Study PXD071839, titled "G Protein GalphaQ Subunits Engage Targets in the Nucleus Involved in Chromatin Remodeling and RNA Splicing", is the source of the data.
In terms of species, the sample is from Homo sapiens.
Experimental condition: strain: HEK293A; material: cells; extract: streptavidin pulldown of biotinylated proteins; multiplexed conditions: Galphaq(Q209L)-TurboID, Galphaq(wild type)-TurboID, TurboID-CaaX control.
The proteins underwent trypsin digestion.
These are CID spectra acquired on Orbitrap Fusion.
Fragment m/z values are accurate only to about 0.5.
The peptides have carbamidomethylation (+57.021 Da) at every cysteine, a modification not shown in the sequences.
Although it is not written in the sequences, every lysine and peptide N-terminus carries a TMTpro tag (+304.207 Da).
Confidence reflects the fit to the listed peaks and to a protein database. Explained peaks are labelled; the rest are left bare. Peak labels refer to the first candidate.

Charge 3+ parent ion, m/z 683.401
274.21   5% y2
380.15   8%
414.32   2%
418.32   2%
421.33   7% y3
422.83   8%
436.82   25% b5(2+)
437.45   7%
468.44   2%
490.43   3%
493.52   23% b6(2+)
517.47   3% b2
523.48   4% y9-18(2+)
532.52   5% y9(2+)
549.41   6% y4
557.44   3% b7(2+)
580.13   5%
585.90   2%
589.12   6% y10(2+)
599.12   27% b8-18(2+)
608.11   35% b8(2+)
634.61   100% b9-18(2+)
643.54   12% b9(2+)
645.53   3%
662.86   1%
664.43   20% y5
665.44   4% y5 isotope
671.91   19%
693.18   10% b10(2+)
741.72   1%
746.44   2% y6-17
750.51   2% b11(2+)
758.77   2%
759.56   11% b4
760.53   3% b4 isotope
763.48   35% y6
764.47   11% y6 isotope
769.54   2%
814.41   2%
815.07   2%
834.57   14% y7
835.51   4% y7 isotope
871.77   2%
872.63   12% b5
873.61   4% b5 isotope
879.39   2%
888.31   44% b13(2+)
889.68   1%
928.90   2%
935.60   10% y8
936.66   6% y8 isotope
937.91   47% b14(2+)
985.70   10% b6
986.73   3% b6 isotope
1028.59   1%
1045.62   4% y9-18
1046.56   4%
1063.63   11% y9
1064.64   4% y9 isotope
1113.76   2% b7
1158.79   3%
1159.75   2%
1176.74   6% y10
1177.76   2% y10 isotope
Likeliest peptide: LVQNIIQTAVDQFVR - high
Cleavages seen: 12 of 14; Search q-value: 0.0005; Neutral mass: 2047.181 Da